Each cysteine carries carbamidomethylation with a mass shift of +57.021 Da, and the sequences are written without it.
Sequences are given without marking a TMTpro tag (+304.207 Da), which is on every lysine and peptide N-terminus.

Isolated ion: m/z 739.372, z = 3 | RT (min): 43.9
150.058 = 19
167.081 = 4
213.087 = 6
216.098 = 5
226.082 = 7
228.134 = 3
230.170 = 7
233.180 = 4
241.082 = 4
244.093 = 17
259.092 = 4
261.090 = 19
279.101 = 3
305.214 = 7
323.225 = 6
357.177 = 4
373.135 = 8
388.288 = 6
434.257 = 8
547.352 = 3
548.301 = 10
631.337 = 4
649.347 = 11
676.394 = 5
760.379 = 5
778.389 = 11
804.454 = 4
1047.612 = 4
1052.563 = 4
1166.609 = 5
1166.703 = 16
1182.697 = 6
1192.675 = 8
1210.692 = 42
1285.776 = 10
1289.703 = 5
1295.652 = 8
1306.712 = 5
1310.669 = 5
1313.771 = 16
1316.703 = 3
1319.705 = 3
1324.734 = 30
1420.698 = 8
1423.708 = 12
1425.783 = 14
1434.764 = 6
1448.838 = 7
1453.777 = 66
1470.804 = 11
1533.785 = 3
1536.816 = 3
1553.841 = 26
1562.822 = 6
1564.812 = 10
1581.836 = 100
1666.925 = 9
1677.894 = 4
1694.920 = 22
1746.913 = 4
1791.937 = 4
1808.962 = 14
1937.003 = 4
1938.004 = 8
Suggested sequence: ENTEKNEQINEEM
Match probability: 0.99
Could also be: none in contention
Modified residues: only the fixed ones; Theoretical neutral mass: 2215.0924 Da; Share of listed intensity explained: 75%; Bonds covered: 12 of 12; Neutral mass: 2215.094 Da; Specificity: one end was not made by the enzyme; Order taken from the database: none
Fragment matches:
- 150.058: y1
- 216.098: internal NT
- 226.082: internal NE-H2O
- 228.134: internal IN
- 241.082: internal EE-H2O
- 244.093: internal NE
- 259.092: internal EE
- 261.090: y2-H2O
- 279.101: y2
- 305.214: cleaved tag
- 357.177: internal INE
- 373.135: internal NEE
- 434.257: b1
- 547.352: internal KN
- 548.301: b2
- 631.337: b3-H2O
- 649.347: b3
- 676.394: internal EKN
- 760.379: b4-H2O
- 778.389: b4
- 804.454: internal KNEQ
- 1182.697: a5
- 1192.675: b5-H2O
- 1210.692: b5
- 1324.734: b6
- 1420.698: y9-H2O
- 1425.783: a7
- 1453.777: b7
- 1553.841: a8
- 1564.812: b8-NH3
- 1581.836: b8
- 1666.925: a9
- 1677.894: b9-NH3
- 1694.920: b9
- 1791.937: b10-NH3
- 1808.962: b10
- 1938.004: b11

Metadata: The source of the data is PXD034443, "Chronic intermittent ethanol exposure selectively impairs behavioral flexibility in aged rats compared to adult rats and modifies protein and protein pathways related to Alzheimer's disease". Source organism: Rattus norvegicus. Recorded for this sample: material: hippocampus; time: aged (70 weeks old at start); tmt mix: ethanol gavage and water gavage rats; fraction: 8. The digesting enzyme was trypsin. For these measurements the instrument was Q Exactive HF.